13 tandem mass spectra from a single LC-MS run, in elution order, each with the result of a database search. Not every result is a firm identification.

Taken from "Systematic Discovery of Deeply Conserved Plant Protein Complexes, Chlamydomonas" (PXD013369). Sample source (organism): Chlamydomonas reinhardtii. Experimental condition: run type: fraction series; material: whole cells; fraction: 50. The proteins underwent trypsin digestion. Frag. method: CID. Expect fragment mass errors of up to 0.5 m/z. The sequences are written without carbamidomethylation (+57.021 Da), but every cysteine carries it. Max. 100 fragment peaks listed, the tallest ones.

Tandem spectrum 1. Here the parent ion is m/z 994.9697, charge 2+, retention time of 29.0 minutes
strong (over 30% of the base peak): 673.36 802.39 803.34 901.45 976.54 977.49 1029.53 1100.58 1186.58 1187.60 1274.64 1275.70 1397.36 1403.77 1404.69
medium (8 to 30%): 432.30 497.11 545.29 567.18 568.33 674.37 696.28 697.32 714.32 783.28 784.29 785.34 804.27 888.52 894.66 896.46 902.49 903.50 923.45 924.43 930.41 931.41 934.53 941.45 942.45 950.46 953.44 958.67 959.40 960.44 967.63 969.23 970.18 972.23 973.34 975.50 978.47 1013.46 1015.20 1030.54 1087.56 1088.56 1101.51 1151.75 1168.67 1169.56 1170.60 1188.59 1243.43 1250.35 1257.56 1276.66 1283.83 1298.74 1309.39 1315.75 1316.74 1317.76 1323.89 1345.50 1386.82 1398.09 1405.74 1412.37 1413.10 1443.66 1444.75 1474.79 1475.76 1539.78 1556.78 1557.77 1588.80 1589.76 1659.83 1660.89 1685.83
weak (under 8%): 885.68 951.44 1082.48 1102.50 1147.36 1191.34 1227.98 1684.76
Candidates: {"EAQANAESSAQVEQLQER picked at isotope +1": "99%"}
Stretches of unproven order: E1-A2, E17-R18
Annotated peaks: 432.30 y3, 497.11 b5-NH3, 545.29 y4, 567.18 b6-H2O, 673.36 y5, 674.37 y5 isotope, 696.28 b7-H2O, 697.32 b7-NH3, 714.32 b7, 783.28 b8-H2O, 784.29 b8-NH3, 802.39 y6, 803.34 y6 isotope, 885.68 y16-H2O^2+, 888.52 b9, 894.66 y16^2+, 901.45 y7, 902.49 y7 isotope, 941.45 b10-H2O, 959.40 b10, 960.44 b10 isotope, 1029.53 y8, 1030.54 y8 isotope, 1082.48 y9-H2O, 1087.56 b11, 1088.56 b11 isotope, 1100.58 y9, 1101.51 y9 isotope, 1169.56 y10-H2O or b12-NH3, 1186.58 b12, 1187.60 y10, 1188.59 y10 isotope, 1274.64 y11, 1275.70 y11 isotope, 1403.77 y12, 1404.69 y12 isotope, 1443.66 b14, 1444.75 b14 isotope, 1474.79 y13, 1475.76 y13 isotope, 1539.78 b15-NH3, 1556.78 b15, 1557.77 b15 isotope, 1588.80 y14, 1589.76 y14 isotope, 1659.83 y15, 1660.89 y15 isotope, 1684.76 b16, 1685.83 b16 isotope

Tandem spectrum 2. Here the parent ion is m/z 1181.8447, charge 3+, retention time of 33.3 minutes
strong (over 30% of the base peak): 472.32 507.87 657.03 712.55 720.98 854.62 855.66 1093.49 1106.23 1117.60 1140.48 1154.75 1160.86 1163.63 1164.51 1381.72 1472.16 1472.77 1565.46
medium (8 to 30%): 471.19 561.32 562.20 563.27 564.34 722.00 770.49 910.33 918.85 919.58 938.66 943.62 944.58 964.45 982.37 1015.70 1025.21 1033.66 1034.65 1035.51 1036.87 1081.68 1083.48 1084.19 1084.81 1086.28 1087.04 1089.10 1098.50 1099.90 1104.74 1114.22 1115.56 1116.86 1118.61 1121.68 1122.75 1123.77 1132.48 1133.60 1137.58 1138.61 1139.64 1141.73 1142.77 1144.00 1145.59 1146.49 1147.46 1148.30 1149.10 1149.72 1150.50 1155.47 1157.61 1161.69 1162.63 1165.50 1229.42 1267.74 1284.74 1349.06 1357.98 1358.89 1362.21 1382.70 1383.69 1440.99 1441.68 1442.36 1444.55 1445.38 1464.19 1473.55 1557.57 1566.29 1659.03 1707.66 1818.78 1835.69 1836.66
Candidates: {"LNGEGEGGDEQDM[Oxidation]EGGDEPAVQGQLAPEEQERR picked at isotope +1": "55%", "LNGEGEGGDEQDM[Oxidation]EGGDEPAVQGQ[Deamidated]LAPEEQERR": "15%", "LNGEGEGGDEQDM[Oxidation]EGGDEPAVQ[Deamidated]GQLAPEEQERR": "10%"}
The extra dalton could be deamidation or an isotope peak.
Annotated peaks for the leading candidate: 471.19 b5, 472.32 y7^2+, 507.87 y8^2+, 657.03 y11^2+ or b7, 720.98 y12^2+, 770.49 y13^2+, 854.62 y15^2+, 943.62 y7, 1033.66 y19^2+, 1086.28 b11, 1098.50 y20^2+, 1106.23 y31^3+, 1229.42 y22^2+, 1357.98 y24^2+, 1472.16 y27^2+, 1565.46 y29^2+, 1835.69 b18, 1836.66 b18 isotope

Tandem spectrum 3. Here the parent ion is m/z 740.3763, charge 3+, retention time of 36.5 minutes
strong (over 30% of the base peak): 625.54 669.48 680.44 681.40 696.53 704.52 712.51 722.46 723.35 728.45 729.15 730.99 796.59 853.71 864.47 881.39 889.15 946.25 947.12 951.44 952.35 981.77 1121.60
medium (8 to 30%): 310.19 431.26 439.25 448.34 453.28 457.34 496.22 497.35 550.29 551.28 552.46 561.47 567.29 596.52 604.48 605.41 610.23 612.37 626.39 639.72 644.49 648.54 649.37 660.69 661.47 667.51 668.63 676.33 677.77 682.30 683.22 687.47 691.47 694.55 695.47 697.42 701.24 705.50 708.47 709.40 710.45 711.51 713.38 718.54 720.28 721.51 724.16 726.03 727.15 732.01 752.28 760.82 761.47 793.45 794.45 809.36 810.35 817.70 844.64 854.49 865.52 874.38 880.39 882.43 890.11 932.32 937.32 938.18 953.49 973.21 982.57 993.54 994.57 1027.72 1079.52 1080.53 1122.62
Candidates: {"QQANANAEAAKQEALLQEYK picked at isotope +1": "99%"}
Stretches of unproven order: A7-E8, Y19-K20
Annotated peaks: 310.19 y2, 439.25 y3, 567.29 y4, 625.54 y10^2+, 677.77 b13^2+, 680.44 y5, 696.53 y12^2+, 793.45 y6, 794.45 y6 isotope, 796.59 y14^2+, 809.36 b8-H2O, 810.35 b8-H2O isotope, 853.71 y15^2+, 864.47 y7, 865.52 y7 isotope, 889.15 y16^2+, 946.25 y17^2+, 981.77 y18^2+, 993.54 y8, 994.57 y8 isotope, 1121.60 y9, 1122.62 y9 isotope

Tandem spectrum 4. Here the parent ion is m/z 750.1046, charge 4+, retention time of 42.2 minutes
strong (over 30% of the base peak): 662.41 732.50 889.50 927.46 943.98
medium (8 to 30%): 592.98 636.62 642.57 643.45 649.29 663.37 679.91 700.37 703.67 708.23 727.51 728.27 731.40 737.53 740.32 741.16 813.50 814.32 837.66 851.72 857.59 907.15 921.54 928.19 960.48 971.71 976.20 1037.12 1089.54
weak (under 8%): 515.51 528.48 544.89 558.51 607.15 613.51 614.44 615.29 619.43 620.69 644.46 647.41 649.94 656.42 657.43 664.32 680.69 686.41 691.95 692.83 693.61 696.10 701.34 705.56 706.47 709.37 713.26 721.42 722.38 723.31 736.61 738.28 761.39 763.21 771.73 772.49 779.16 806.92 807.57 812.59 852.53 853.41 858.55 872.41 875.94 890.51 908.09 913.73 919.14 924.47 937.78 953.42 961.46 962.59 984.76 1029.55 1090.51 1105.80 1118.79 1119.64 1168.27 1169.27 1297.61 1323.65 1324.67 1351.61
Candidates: {"APYLDKVHMEVTSAMPHEAQVPECEK picked at isotope +1": "99%"}
Stretches of unproven order: P2-L4, K6-V7, T12-M15, P16-H17, P22-K26
Annotated peaks: 592.98 b10^2+, 642.57 b11^2+, 662.41 y5, 663.37 y5 isotope, 679.91 b18^3+, 703.67 b19^3+, 727.51 b13-H2O^2+, 737.53 y19^3+, 761.39 y6, 813.50 y21^3+, 837.66 b15^2+, 851.72 y22^3+, 857.59 y15^2+, 889.50 y7, 890.51 y7 isotope, 907.15 y16^2+, 924.47 b8, 960.48 y8, 961.46 y8 isotope, 971.71 y17^2+, 976.20 y25^3+, 1037.12 y18^2+, 1089.54 y9, 1090.51 y9 isotope, 1323.65 y11, 1324.67 y11 isotope

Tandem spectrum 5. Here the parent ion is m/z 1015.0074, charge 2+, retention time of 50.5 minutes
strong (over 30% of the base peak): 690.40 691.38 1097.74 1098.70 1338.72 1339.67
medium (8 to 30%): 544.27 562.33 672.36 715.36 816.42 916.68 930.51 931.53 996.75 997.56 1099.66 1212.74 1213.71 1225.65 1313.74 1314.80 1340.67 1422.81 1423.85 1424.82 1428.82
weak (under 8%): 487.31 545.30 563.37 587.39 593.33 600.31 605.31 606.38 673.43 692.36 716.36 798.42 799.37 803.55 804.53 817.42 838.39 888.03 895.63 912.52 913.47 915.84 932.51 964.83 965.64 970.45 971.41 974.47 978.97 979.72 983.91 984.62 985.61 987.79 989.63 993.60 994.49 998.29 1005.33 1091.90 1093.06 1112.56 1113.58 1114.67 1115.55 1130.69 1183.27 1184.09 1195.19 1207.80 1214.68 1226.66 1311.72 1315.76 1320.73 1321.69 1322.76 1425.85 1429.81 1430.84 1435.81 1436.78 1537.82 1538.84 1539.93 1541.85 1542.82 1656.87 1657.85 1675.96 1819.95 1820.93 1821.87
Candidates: {"AHYDLDTPAQLLPPSFDK picked at isotope +1": "99%"}
Stretches of unproven order: A1-H2, P14-K18
Annotated peaks: 487.31 b4, 593.33 y5, 600.31 b5, 672.36 y6-H2O, 690.40 y6, 691.38 y6 isotope, 715.36 b6, 716.36 b6 isotope, 798.42 b7-H2O, 803.55 y7, 804.53 y7 isotope, 816.42 b7, 817.42 b7 isotope, 913.47 b8, 916.68 y8, 984.62 b9, 985.61 b9 isotope, 1098.70 y10-NH3, 1099.66 y10-NH3 isotope, 1112.56 b10, 1113.58 b10 isotope, 1212.74 y11, 1213.71 y11 isotope, 1225.65 b11, 1226.66 b11 isotope, 1313.74 y12, 1314.80 y12 isotope, 1320.73 b12-H2O, 1338.72 b12, 1339.67 b12 isotope, 1428.82 y13, 1429.81 y13 isotope, 1435.81 b13, 1436.78 b13 isotope, 1541.85 y14, 1542.82 y14 isotope, 1656.87 y15, 1657.85 y15 isotope, 1819.95 y16, 1820.93 y16 isotope

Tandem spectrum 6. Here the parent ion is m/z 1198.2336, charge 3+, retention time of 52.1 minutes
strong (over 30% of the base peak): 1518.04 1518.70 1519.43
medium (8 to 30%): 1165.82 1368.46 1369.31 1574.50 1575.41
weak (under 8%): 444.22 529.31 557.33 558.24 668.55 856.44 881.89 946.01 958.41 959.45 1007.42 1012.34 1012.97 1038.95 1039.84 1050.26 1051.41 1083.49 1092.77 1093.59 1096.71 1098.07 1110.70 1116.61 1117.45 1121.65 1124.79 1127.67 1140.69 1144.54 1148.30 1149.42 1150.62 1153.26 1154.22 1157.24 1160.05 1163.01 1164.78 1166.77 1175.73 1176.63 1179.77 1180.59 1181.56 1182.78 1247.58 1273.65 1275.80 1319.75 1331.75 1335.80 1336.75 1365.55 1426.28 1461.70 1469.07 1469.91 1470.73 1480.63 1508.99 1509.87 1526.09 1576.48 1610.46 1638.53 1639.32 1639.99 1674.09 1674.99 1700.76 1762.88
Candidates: {"MLAGALPSDPMEGEDGEEPESLPQFNVSYKPQK picked at isotope +2": "75%", "MLAGALPSDPMEGEDGEEPESLPQ[Deamidated]FNVSYKPQK picked at isotope +1": "5%", "MLAGALPSDPMEGEDGEEPESLPQFN[Deamidated]VSYKPQK picked at isotope +1": "5%"}
The extra dalton could be deamidation or an isotope peak.
Annotated peaks for the leading candidate: 557.33 b6, 558.24 b6 isotope, 1012.34 y27^3+, 1335.80 y11, 1368.46 y24^2+, 1518.04 y27^2+, 1518.70 y13-NH3, 1574.50 y28^2+, 1638.53 y30^2+, 1674.09 y31^2+

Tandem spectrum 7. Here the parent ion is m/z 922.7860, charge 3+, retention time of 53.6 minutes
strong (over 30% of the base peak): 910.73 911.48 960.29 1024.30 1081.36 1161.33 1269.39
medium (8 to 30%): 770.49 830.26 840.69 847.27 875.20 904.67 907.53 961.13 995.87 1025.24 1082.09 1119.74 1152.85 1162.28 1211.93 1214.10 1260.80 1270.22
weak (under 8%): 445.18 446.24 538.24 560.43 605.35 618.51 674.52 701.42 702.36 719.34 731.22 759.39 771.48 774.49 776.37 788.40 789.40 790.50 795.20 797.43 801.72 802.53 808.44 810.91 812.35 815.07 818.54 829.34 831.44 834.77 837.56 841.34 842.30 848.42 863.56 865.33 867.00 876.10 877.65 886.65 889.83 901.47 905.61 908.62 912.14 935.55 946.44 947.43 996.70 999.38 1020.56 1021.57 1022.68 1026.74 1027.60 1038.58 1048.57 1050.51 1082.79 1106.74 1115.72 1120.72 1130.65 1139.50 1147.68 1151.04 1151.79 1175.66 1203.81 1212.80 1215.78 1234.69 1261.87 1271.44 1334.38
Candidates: {"VEDTCNGAVACQLLDVLHPGAVPMAK picked at isotope +1": "98%"}
Stretches of unproven order: V1-E2, C11-L14, P19-V22, P23-K26
Annotated peaks: 445.18 b4, 446.24 y4, 605.35 b5, 719.34 b6, 770.49 y8, 771.48 y8 isotope, 776.37 b7, 830.26 b8-NH3, 831.44 b8-NH3 isotope, 847.27 b8, 848.42 b8 isotope, 875.20 y16^2+, 907.53 y9, 908.62 y9 isotope, 910.73 y17^2+, 946.44 b9, 947.43 b9 isotope, 960.29 y18^2+, 995.87 y19^2+, 1020.56 y10, 1021.57 y10 isotope, 1024.30 y20^2+, 1081.36 y21^2+, 1119.74 y11, 1120.72 y11 isotope, 1161.33 y22^2+, 1211.93 y23^2+, 1234.69 y12, 1269.39 y24^2+

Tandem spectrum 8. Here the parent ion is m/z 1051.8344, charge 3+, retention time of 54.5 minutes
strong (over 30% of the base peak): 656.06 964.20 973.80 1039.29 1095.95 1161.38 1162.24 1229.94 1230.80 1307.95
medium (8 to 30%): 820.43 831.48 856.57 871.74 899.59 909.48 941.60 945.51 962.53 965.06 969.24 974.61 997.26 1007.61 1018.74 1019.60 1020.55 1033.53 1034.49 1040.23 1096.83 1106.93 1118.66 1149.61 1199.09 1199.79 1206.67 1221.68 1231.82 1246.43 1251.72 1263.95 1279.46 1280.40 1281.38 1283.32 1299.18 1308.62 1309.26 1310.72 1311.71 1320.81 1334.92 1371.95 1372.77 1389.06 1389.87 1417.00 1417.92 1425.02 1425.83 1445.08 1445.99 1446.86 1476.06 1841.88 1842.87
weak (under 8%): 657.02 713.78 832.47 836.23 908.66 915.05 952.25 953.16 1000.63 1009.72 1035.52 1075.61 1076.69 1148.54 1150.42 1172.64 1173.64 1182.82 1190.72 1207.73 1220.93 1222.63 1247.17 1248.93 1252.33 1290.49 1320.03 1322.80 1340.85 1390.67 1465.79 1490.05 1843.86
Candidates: {"YVFQGVHMLMGFASSADGVGRPWAPGEER picked at isotope +2": "98%"}
Stretches of unproven order: Y1-V2, G11-F12, S14-D17, G18-A24, P25-E27, E28-R29
Annotated peaks: 656.06 y12^2+, 831.48 b7, 832.47 b7 isotope, 836.23 y16^2+, 871.74 y17^2+, 915.05 y26^3+, 941.60 y8 or b18-NH3^2+, 962.53 b8, 964.20 y27^3+, 973.80 y19^2+, 1039.29 y20^2+, 1075.61 b9, 1095.95 y21^2+, 1161.38 y22^2+, 1206.67 b10, 1207.73 b10 isotope, 1229.94 y23^2+, 1279.46 y24^2+, 1283.32 b24^2+, 1307.95 y25^2+, 1310.72 y12, 1311.71 y12 isotope, 1322.80 b25-H2O^2+, 1371.95 y26^2+, 1425.02 b27^2+, 1445.08 y27^2+, 1841.88 b17, 1842.87 b17 isotope

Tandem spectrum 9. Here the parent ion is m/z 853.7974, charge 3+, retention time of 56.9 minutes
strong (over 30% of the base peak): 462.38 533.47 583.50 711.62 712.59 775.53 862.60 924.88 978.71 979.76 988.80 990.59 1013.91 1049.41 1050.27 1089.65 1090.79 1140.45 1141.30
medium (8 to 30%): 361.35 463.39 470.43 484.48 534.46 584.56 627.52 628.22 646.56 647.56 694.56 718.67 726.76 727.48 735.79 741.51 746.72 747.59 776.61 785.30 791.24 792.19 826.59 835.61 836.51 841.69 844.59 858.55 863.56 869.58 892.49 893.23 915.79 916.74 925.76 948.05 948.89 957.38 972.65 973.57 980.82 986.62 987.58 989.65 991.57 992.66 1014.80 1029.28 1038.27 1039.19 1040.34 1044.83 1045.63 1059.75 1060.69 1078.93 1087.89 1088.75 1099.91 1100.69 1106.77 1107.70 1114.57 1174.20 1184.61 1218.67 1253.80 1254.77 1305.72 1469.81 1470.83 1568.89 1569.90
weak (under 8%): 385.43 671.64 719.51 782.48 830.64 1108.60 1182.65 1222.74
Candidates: {"ITGIVVQPAVQFSEVQSELATVDK picked at isotope +1": "90%", "ITGIVVQPAVQ[Deamidated]FSEVQSELATVDK": "5%"}
The extra dalton could be deamidation or an isotope peak.
Stretches of unproven order: I1-I4, P8-V10, V22-K24
Annotated peaks for the leading candidate: 361.35 y3, 385.43 b4, 462.38 y4, 463.39 y4 isotope, 484.48 b5, 533.47 y5, 534.46 y5 isotope, 583.50 b6, 584.56 b6 isotope, 627.52 b12^2+, 646.56 y6, 647.56 y6 isotope, 694.56 b7-NH3, 711.62 b7, 712.59 b7 isotope, 735.79 b14^2+, 775.53 y7, 776.61 y7 isotope, 785.30 b15^2+, 791.24 y14^2+, 844.59 y8-H2O, 862.60 y8, 863.56 y8 isotope, 924.88 y17^2+, 957.38 b18^2+, 972.65 y9-H2O, 973.57 y9-NH3, 978.71 b10, 988.80 y18^2+, 990.59 y9, 991.57 y9 isotope, 1013.91 b19^2+, 1038.27 y19^2+, 1049.41 b20^2+, 1087.89 y20^2+, 1089.65 y10, 1090.79 b21-H2O^2+, 1099.91 b21^2+, 1106.77 b11, 1107.70 b11 isotope, 1140.45 b22-H2O^2+, 1218.67 y11, 1253.80 b12, 1254.77 b12 isotope, 1305.72 y12, 1568.89 b15, 1569.90 b15 isotope

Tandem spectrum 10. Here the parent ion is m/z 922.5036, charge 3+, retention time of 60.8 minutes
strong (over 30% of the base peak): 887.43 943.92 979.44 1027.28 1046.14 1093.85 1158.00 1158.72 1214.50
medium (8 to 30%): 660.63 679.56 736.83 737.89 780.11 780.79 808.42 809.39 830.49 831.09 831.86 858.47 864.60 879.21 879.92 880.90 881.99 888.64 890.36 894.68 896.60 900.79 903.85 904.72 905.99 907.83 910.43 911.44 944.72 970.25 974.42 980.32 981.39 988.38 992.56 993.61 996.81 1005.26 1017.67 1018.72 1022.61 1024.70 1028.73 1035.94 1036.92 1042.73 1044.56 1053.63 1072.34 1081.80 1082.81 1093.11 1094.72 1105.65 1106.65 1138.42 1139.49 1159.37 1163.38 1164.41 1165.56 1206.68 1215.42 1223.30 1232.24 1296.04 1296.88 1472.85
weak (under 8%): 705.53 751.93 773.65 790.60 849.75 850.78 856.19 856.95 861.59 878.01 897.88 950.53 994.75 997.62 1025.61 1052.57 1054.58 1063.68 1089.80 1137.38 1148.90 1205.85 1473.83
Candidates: {"SSYLEDIAILTGGTVVKDELGITLEK picked at isotope +1": "99%"}
Stretches of unproven order: G12-K17, D18-E19, L20-G21, T23-K26
Annotated peaks: 773.65 y7, 780.11 y15^2+, 808.42 b7, 830.49 y16^2+, 878.01 y17-H2O^2+, 887.43 y17^2+, 943.92 y18^2+, 979.44 y19^2+, 992.56 b9, 996.81 b19^2+, 1017.67 y9, 1035.94 y20^2+, 1081.80 b21^2+, 1093.11 y21^2+, 1105.65 b10, 1138.42 b22^2+, 1158.00 y22^2+, 1206.68 b11, 1214.50 y23^2+, 1296.04 y24^2+

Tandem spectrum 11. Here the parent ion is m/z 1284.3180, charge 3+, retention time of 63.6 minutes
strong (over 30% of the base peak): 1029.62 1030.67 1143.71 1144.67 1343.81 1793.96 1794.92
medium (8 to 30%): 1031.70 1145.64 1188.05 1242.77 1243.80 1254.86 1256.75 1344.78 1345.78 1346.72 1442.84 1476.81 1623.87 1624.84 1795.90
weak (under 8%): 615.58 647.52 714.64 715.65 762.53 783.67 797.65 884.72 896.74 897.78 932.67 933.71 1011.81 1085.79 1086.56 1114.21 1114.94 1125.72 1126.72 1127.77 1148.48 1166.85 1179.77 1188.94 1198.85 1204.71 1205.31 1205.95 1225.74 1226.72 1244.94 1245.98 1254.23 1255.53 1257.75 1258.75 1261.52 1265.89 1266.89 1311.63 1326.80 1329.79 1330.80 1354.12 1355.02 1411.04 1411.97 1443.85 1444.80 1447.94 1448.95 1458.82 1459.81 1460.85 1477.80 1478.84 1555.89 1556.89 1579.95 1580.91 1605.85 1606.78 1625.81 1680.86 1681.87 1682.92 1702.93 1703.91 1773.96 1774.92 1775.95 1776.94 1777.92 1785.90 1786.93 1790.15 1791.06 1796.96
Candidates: {"LIQAQSCENVVSFFGLPSVAFLVSINPGLDCSGAPR picked at isotope +1": "75%", "LIQAQSCENVVSFFGLPSVAFLVSIN[Deamidated]PGLDCSGAPR": "20%"}
The extra dalton could be deamidation or an isotope peak.
Annotated peaks for the leading candidate: 647.52 y6, 762.53 y7, 932.67 y9, 933.71 y9 isotope, 1029.62 y10, 1030.67 y10 isotope, 1085.79 y21^2+, 1114.21 y22^2+, 1143.71 b10 or y11, 1188.05 y23^2+, 1204.71 b22^2+, 1225.74 b11-NH3, 1226.72 b11-NH3 isotope, 1242.77 b11, 1243.80 b11 isotope, 1256.75 y12, 1257.75 y12 isotope, 1329.79 b12, 1330.80 b12 isotope, 1343.81 y13, 1344.78 y13 isotope, 1442.84 y14, 1443.85 y14 isotope, 1458.82 b13-H2O, 1476.81 b13, 1477.80 b13 isotope, 1555.89 y15, 1556.89 y15 isotope, 1623.87 b14, 1624.84 b14 isotope, 1680.86 b15, 1681.87 b15 isotope, 1702.93 y16, 1773.96 y17, 1774.92 y17 isotope, 1793.96 b16, 1794.92 b16 isotope

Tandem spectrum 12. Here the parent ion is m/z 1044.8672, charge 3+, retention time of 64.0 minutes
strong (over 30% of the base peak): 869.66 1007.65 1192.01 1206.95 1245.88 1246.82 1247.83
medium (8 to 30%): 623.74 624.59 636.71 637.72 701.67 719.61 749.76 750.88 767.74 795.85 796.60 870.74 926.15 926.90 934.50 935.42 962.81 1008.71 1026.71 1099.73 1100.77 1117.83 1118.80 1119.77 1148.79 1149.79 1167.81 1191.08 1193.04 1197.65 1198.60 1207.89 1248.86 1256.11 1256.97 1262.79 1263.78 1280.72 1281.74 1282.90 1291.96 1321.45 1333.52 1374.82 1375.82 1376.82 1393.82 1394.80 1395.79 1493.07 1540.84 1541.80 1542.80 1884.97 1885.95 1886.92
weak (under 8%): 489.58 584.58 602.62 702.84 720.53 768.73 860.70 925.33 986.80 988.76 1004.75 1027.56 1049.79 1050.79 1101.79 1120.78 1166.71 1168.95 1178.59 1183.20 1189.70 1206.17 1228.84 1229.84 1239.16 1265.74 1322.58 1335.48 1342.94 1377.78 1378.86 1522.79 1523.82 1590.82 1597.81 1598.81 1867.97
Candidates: {"SGATMTAVGDLLYLFGGTEPVSN[Deamidated]VIFNDIK picked at isotope +2": "60%", "SGATMTAVGDLLYLFGGTEPVSNVIFN[Deamidated]DIK picked at isotope +2": "30%"}
Annotated peaks for the leading candidate: 719.61 b8, 720.53 b8 isotope, 767.74 y14^2+, 860.70 y16-H2O^2+, 869.66 y16^2+, 926.15 y17^2+, 1004.75 b11, 1007.65 y18^2+, 1050.79 y9, 1099.73 b12-H2O, 1117.83 b12, 1118.80 b12 isotope, 1149.79 y10, 1192.01 b24^2+, 1206.95 y22^2+, 1228.84 y11-H2O, 1239.16 b25-H2O^2+, 1246.82 y11, 1247.83 y11 isotope, 1262.79 b13-H2O, 1263.78 b13-H2O isotope, 1280.72 b13, 1291.96 y24^2+, 1333.52 y25-H2O^2+, 1375.82 y12, 1376.82 y12 isotope, 1393.82 b14, 1394.80 b14 isotope, 1493.07 b29^2+, 1540.84 b15, 1590.82 y15, 1597.81 b16, 1598.81 b16 isotope, 1884.97 b19

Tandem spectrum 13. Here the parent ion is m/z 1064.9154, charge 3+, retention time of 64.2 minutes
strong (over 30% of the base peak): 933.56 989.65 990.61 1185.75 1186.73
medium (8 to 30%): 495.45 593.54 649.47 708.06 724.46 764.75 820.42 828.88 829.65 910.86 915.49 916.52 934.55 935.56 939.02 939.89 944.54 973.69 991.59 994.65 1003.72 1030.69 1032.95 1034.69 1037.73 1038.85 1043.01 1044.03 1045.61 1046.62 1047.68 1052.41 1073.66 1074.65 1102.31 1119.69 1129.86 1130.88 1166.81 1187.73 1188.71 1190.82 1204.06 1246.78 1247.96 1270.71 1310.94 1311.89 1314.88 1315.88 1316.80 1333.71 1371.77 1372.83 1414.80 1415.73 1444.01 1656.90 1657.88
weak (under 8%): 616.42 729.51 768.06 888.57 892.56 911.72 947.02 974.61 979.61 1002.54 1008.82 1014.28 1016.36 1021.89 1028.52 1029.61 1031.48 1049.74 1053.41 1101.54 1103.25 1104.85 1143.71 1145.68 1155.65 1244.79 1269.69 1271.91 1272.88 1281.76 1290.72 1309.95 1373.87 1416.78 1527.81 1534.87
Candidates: {"QLGMSGVFLPLTAVLEYGEPVPYLQTVLR picked at isotope +2": "98%"}
Stretches of unproven order: Q1-F8, Q25-R29
Annotated peaks: 495.45 y8^2+, 593.54 y10^2+, 616.42 y5, 708.06 b14^2+, 729.51 y6, 764.75 b15^2+, 768.06 y13^2+, 820.42 b8, 892.56 y7, 910.86 b17^2+, 915.49 b9-H2O, 933.56 b9, 934.55 b9 isotope, 989.65 y8, 990.61 y8 isotope, 994.65 b19-H2O^2+, 1003.72 b19^2+, 1030.69 b10, 1052.41 b20^2+, 1129.86 y20^2+, 1143.71 b11, 1185.75 y10, 1186.73 y10 isotope, 1244.79 b12, 1314.88 y11, 1315.88 b13, 1316.80 b13 isotope, 1371.77 y12, 1372.83 y12 isotope, 1414.80 b14, 1415.73 b14 isotope, 1527.81 b15, 1534.87 y13, 1656.90 b16, 1657.88 b16 isotope